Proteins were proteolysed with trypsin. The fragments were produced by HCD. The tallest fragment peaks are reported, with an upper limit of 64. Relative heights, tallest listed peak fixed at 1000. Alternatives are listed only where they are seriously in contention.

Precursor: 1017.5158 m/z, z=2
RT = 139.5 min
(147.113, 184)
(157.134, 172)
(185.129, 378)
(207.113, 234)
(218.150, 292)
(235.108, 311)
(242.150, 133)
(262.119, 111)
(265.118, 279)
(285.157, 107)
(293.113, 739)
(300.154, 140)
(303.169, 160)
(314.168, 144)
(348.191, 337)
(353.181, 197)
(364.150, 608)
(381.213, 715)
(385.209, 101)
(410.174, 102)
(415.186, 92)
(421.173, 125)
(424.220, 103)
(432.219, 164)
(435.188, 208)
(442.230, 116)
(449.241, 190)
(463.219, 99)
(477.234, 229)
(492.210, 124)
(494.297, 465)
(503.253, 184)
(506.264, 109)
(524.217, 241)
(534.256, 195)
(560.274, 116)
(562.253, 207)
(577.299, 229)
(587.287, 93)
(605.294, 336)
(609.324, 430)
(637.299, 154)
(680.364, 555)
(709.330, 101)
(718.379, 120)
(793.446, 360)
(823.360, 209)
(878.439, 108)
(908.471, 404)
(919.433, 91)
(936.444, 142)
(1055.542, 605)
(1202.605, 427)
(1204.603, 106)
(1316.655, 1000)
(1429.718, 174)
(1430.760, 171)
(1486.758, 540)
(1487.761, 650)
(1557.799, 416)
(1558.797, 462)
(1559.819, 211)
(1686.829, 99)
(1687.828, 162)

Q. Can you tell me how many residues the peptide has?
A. Number of residues: 18.

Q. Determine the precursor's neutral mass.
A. 2033.017 Da [(m/z − 1.00728) × 2].

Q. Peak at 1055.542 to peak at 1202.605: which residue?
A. The match is phenylalanine (F): gap 147.063, residue mass 147.068.

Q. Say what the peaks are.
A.
  147.113 y1 +K
  218.150 y2 +A
  381.213 y3 +Y
  494.297 y4 +I
  609.324 y5 +D
  680.364 y6 +A
  793.446 y7 +I
  908.471 y8 +D
  1055.542 y9 +F
  1202.605 y10 +F
  1316.655 y11 +N
  1486.758 y13 +GI
  1557.799 y14 +A
  1686.829 y15 +E
  185.129 b2 +LA
  348.191 b3 +Y
  477.234 b4 +E
  605.294 b6 +AG
  718.379 b7 +I
  587.287 b6-H2O
  157.134 a2
  449.241 a4
  577.299 a6
  207.113 int. AY-CO
  235.108 int. AY
  242.150 int. AGI
  262.119 int. NF
  265.118 int. YE-CO
  285.157 int. GIN
  293.113 int. YE
  300.154 int. DIA
  364.150 int. AYE
  410.174 int. FFD
  415.186 int. DIAD
  421.173 int. YEAG
  435.188 int. AYEA
  463.219 int. ADIY
  524.217 int. NFFD
  1487.761 y13 iso1
  1558.797 y14 iso1
  1687.828 y15 iso1

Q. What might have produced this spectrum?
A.
- LAYEAGINFFDIADIYAK - 99%

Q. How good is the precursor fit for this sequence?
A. With a calculated m/z of 1017.5146, the error comes to +1.2 ppm.

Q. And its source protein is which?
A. Voltage-gated potassium channel (AZI87_04950, A0A162GNS9, Bdellovibrio bacteriovorus), residues 45 to 62; it is shared, with other genes numbering 2.